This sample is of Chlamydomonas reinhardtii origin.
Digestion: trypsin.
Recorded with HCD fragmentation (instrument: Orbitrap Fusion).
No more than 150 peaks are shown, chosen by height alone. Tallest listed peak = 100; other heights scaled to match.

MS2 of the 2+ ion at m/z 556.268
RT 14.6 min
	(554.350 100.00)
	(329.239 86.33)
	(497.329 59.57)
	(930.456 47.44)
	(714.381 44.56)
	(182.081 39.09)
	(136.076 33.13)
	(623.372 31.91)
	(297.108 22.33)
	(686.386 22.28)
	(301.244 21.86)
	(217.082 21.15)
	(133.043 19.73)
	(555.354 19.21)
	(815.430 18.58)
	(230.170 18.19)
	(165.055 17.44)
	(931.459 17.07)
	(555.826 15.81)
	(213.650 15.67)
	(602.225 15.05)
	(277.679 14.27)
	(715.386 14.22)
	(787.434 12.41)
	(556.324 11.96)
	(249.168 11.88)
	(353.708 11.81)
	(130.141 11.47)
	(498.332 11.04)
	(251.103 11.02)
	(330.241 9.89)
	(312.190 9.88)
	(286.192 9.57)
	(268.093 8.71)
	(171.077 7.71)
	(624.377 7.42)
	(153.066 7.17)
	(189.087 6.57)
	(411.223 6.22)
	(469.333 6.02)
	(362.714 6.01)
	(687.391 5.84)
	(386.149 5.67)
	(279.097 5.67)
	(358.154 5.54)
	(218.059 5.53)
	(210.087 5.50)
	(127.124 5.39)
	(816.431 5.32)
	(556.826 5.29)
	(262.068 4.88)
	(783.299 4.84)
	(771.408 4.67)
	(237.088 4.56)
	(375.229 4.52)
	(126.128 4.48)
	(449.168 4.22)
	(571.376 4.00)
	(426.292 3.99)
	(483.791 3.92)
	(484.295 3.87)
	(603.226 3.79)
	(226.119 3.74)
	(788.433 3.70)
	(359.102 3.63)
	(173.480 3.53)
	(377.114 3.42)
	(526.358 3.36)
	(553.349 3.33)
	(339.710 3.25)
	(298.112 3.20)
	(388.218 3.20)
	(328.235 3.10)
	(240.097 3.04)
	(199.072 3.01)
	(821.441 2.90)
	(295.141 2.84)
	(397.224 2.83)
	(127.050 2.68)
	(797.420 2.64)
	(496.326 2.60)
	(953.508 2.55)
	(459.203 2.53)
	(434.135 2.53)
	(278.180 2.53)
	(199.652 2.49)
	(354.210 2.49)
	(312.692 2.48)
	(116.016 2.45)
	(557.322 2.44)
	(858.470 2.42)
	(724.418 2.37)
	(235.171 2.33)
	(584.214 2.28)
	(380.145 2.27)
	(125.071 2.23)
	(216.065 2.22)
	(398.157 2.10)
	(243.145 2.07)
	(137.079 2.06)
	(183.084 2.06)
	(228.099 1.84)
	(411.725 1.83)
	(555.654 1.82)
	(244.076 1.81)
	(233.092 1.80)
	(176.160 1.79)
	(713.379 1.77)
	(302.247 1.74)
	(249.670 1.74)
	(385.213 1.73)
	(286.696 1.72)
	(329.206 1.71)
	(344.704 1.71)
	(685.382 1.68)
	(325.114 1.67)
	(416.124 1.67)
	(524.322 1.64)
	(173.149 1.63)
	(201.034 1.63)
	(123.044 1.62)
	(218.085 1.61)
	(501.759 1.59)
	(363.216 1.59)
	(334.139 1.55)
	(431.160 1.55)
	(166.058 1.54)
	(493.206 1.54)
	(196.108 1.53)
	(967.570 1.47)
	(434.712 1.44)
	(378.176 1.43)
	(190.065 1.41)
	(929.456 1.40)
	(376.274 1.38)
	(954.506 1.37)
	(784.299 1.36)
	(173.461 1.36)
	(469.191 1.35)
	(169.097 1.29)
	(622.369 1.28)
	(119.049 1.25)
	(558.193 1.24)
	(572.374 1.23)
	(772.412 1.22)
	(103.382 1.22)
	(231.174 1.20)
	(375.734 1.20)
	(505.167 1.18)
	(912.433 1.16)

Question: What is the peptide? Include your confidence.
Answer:
- (tmt)-VPAGC(cam)TDY (prob. 0.99)

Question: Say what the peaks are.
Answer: [(554.350, "b4"), (329.239, "b1"), (497.329, "b3"), (930.456, "b7"), (714.381, "b5"), (182.081, "y1"), (136.076, "Imm-Y"), (297.108, "y2"), (686.386, "a5"), (301.244, "a1"), (217.082, "TD internal"), (133.043, "Imm-C(cam)"), (555.354, "b4+i"), (815.430, "b6"), (230.170, "cleaved tag"), (931.459, "b7+i"), (602.225, "PAGC(cam)TD internal"), (715.386, "b5+i"), (787.434, "a6"), (130.141, "reporter"), (498.332, "b3+i"), (330.241, "b1+i"), (189.087, "TD-28 internal"), (469.333, "a3"), (687.391, "a5+i"), (386.149, "PAGC(cam) internal"), (279.097, "y2-18"), (218.059, "GC(cam) internal"), (127.124, "reporter"), (816.431, "b6+i"), (783.299, "y7"), (126.128, "reporter"), (426.292, "b2"), (603.226, "PAGC(cam)TD internal+i"), (226.119, "PAG internal"), (788.433, "a6+i"), (359.102, "C(cam)TD-18 internal"), (377.114, "C(cam)TD internal"), (526.358, "a4"), (298.112, "y2+i"), (199.072, "TD-18 internal"), (797.420, "b6-18"), (434.135, "GC(cam)TD internal"), (380.145, "y3-18"), (398.157, "y3"), (137.079, "Imm-Y+i"), (183.084, "y1+i"), (302.247, "a1+i"), (218.085, "TD internal+i"), (190.065, "GC(cam)-28 internal"), (784.299, "y7+i"), (169.097, "PA internal"), (231.174, "cleaved tag+i")]

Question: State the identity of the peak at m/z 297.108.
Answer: The peak at m/z 297.108 belongs to y2, i.e. the last 2 residues (DY), charge 1+.